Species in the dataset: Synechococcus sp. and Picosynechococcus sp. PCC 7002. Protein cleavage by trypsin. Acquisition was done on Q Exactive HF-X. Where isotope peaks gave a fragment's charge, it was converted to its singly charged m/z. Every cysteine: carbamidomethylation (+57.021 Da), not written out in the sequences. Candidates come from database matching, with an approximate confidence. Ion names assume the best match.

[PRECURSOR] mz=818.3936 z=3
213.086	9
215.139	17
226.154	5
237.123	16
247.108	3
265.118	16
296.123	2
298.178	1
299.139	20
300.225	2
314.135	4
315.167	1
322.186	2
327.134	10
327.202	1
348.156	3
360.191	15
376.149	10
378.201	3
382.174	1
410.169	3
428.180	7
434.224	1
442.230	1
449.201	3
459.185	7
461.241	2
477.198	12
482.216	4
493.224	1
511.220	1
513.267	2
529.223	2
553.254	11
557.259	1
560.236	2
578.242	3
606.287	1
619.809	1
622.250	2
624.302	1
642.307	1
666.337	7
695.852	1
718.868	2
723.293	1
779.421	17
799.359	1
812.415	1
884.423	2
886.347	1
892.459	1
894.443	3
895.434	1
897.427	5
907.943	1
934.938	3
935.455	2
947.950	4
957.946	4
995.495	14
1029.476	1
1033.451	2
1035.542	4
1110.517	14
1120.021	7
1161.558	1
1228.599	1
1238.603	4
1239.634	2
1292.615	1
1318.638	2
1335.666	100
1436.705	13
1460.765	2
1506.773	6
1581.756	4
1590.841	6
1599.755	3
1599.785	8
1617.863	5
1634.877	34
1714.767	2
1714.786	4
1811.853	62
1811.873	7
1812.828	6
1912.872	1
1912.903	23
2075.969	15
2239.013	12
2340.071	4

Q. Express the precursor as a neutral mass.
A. Take the m/z, subtract 1.00728, multiply what remains by 3, and you get 2452.159 Da.

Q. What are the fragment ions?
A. y2 at 322.186; y3 at 482.216; y4 at 553.254; y5 at 666.337; y6 at 779.421; y7 at 894.443; y8 at 995.495; y9 at 1110.517; y10 at 1238.603; y10^2+ at 619.809; y11 at 1335.666; y12 at 1436.705; y12^2+ at 718.868; y13 at 1599.785; y14 at 1714.786; y15 at 1811.873; y16 at 1912.903; y17 at 2075.969; y18 at 2239.013; y18^2+ at 1120.021; y19 at 2340.071; b2 at 215.139; b3 at 378.201; b5 at 642.307; y11-NH3 at 1318.638; y13-H2O at 1581.756; y15-H2O^2+ at 897.427; y16-H2O^2+ at 947.950; y17-H2O^2+ at 1029.476; b3-H2O at 360.191; b5-H2O at 624.302; internal-PD at 213.086; internal-PK at 226.154; internal-TY-CO at 237.123; internal-TY-H2O at 247.108; internal-TY at 265.118; internal-TPD-H2O at 296.123; internal-YY-CO at 299.139; internal-TPD at 314.135; internal-YY at 327.134; internal-TPK at 327.202; internal-PDY at 376.149; internal-TYY-H2O at 410.169; internal-TYY at 428.180; internal-TPKD at 442.230; internal-YTPD at 477.198

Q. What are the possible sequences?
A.
1. LTYYTPDYTPKDTDLLACFR - 0.99

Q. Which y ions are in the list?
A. y2, y3, y4, y5, y6, y7, y8, y9, y10, y11, y12, y13, y14, y15, y16, y17, y18 and y19.

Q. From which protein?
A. Ribulose bisphosphate carboxylase large chain (cbbL, Q44176, Picosynechococcus sp.), residues 17 to 36.